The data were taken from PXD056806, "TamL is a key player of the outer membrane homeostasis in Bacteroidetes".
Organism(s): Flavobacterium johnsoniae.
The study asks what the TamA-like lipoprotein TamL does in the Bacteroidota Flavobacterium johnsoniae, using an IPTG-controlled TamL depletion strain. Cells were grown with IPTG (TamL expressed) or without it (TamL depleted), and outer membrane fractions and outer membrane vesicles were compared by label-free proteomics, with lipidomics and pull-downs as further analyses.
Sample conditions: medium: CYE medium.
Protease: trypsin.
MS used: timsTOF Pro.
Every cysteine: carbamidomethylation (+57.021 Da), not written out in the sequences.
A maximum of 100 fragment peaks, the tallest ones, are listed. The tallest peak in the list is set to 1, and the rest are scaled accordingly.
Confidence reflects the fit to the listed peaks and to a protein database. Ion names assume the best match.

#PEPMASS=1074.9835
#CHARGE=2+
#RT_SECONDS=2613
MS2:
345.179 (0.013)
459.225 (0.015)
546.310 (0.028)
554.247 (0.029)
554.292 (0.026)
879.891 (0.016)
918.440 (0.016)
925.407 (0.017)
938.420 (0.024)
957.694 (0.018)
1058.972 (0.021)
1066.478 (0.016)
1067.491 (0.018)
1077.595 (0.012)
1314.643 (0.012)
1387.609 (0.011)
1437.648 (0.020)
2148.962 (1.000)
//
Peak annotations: 554.247: y4; 925.407: y7 +YAH; 459.225: b5; 1387.609: b12; 879.891: b15++ +AHY; 554.292: b6-H2O; 1066.478: precursor-NH3++; 2148.962: precursor
Ranking: {"GGTDKLNYNFNYAHYDEK": "90%"}
PTMs: none
Chemical formula: C96H133N25O32
Error: -1.1 ppm
Matched intensity: 86%
Bond coverage: 5 of 17
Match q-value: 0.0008
Source protein: TonB-linked outer membrane protein, SusC/RagA family (SAMN05444388_103166, A0A1M5KPX7)
Location: 334-351
Neutral mass: 2147.952 Da
Order not shown by the fragments: G1-K5, L6-N11, A13-H14, D16-K18